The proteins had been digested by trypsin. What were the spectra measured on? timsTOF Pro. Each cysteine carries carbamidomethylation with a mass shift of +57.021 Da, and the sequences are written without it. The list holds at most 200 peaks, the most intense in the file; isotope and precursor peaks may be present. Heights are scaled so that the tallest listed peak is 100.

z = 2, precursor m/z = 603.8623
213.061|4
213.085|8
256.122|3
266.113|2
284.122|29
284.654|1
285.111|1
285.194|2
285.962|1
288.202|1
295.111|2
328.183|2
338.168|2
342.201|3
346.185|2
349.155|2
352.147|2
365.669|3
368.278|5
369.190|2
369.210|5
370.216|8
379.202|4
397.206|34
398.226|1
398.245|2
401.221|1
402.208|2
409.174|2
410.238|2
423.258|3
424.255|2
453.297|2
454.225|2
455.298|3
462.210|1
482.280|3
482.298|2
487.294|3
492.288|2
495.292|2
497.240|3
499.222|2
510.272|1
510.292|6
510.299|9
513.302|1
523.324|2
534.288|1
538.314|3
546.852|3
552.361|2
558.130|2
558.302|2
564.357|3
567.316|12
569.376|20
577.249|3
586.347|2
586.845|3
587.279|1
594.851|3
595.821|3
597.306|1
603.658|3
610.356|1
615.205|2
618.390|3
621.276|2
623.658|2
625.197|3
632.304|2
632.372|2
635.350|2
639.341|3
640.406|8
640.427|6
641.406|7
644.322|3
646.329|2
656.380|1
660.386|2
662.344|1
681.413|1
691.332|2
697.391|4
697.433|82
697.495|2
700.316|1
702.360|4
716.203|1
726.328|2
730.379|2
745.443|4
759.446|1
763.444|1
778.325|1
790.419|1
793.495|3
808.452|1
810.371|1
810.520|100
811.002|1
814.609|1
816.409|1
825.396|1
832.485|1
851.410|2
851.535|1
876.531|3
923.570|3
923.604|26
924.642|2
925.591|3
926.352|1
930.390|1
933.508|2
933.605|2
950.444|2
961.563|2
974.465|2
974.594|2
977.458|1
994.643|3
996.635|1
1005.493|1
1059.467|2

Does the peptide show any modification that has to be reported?
The answer is no.

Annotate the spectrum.
213.085: b2 | 266.113: b3-H2O | 284.122: b3 | 288.202: y2 | 379.202: b4-H2O | 397.206: b4 | 455.298: y4-NH3 | 482.298: a5 | 492.288: b5-H2O | 510.292: b5 | 523.324: internal PAIIGA | 552.361: y5-NH3 | 567.316: b6 | 569.376: y5 | 594.851: precursor-H2O(2+) | 640.406: y6 | 641.406: y6 13C | 697.433: y7 | 793.495: y8-NH3 | 810.520: y8 | 923.604: y9 | 994.643: y10

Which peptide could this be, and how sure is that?
DPAIIGAPALIR
Assignment confidence: 99%
Other candidates: none

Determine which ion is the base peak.
The ion y8 gives the peak at m/z 810.520; it corresponds to the last 8 residues (IGAPALIR), charge 1+.

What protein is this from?
Ferrochelatase (hemH, B8GW40), residues 31 to 42.